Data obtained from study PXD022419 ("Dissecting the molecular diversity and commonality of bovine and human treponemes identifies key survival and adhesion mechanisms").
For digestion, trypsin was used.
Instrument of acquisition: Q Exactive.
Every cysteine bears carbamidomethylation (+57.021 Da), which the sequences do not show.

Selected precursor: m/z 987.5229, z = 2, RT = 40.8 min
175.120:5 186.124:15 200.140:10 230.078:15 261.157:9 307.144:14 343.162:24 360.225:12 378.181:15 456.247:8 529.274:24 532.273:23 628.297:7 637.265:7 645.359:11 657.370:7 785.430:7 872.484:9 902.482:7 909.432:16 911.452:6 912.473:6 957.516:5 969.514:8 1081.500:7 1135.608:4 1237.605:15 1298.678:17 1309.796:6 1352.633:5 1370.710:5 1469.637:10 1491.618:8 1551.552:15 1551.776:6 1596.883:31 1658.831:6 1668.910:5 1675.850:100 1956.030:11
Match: LGKPLIDRPFTVSGDACK (prob. 90%)
Chemical formula: C87H144N24O26S | Intensity explained: 40% | Cleavages seen: 8 of 17 | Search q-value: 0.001 | From protein: Ion-translocating oxidoreductase complex subunit C (rnfC, A0A0B7GX01) | Location: 286-303 | Observed mass: 1973.031 Da
Peak identities: 307.144 [y2]; 378.181 [y3]; 637.265 [y6]; 1081.500 [y10]; 1237.605 [y11]; 1352.633 [y12]; 1675.850 [y15]; 902.482 [y16 2+]; 1596.883 [b15]; 1658.831 [y15-NH3]